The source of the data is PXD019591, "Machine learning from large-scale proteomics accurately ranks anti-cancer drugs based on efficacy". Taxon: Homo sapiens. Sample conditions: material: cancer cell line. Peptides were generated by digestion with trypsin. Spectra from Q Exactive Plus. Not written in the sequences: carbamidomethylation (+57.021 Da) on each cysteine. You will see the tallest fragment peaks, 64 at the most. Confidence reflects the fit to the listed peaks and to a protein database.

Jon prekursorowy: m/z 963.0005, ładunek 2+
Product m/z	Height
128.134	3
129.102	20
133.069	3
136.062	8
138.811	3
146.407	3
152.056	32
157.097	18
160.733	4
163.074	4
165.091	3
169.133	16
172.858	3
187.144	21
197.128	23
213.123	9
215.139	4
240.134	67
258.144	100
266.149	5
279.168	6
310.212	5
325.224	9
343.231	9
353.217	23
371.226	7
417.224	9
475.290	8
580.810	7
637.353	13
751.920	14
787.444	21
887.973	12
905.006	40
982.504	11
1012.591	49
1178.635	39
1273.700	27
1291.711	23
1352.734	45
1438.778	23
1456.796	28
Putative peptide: GVTIPYRPKPSSS[Phospho]PVIF
Est. probability: 60%
Competing matches: GVTIPYRPKPSS[Phospho]SPVIF 20%; GVTIPYRPKPS[Phospho]SSPVIF 10%
The doubt is over which residue is modified.
Precursor neutral mass: 1923.986 Da
Marked peaks (top candidate): 129.102 a2 | 157.097 b2 | 169.133 internal-PV-CO | 187.144 internal-TI-CO | 197.128 internal-PV | 215.139 internal-TI | 240.134 b3-H2O | 258.144 b3 | 279.168 y2 | 310.212 internal-PVI | 343.231 a4 | 353.217 b4-H2O | 371.226 b4 | 417.224 internal-PYR | 475.290 y4 | 787.444 b7 | 1012.591 b9 | 1352.734 b13-H3PO4 | 1456.796 y13-H3PO4